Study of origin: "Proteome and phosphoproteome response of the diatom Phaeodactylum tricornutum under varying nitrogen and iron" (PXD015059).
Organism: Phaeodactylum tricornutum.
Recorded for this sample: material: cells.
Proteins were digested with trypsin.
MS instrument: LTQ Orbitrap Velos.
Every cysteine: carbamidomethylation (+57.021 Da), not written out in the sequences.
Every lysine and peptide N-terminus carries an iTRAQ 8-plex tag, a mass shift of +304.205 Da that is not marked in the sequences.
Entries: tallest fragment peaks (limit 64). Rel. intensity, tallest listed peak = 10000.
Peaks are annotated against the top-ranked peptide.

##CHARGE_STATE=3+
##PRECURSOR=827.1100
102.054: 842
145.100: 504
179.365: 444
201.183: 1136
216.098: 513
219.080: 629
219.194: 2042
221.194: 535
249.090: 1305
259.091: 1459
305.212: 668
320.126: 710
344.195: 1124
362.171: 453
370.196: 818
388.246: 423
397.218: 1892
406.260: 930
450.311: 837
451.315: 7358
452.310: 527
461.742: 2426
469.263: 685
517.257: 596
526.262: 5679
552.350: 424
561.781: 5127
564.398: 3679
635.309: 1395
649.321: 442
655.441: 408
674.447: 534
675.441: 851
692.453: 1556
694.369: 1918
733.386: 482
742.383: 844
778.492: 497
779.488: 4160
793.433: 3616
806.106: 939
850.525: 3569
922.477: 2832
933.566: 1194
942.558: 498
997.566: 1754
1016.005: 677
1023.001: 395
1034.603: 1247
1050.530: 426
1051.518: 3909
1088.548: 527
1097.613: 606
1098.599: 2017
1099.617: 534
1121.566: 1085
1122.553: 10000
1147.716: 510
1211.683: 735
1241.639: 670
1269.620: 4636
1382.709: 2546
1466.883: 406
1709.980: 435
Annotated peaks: 451.32 is y1 +K, 564.40 is y2 +I, 692.45 is y3 +Q, 779.49 is y4 +S, 850.53 is y5 +A, 997.57 is y6 +M[+15.9949], 1098.60 is y7 +T, 1211.68 is y8 +L, 406.26 is b1 +T, 694.37 is b4 +SSN, 793.43 is b5 +V, 922.48 is b6 +E, 1050.53 is b7 +Q, 1121.57 is b8 +A, 674.45 is y3-H2O, 675.44 is y3-NH3, 933.57 is y6-CH4SO, 1034.60 is y7-CH4SO, 320.13 is internal-TM[+15.9949]A, 362.17 is internal-LTM[+15.9949], 102.05 is imm. E, 305.21 is cleaved tag
Putative peptide: TSSNVEQAFLTM[+15.9949]ASQIK
Estimated confidence: 0.99
Close rivals: none in contention
PTMs: oxidation on M12
Molecular formula: C93[13C]14H179N27[15N]2O35S
Precursor mass error: -6.8 ppm
Matched intensity: 41%
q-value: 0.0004
Taxon: Phaeodactylum tricornutum
Order taken from the database: S2-N4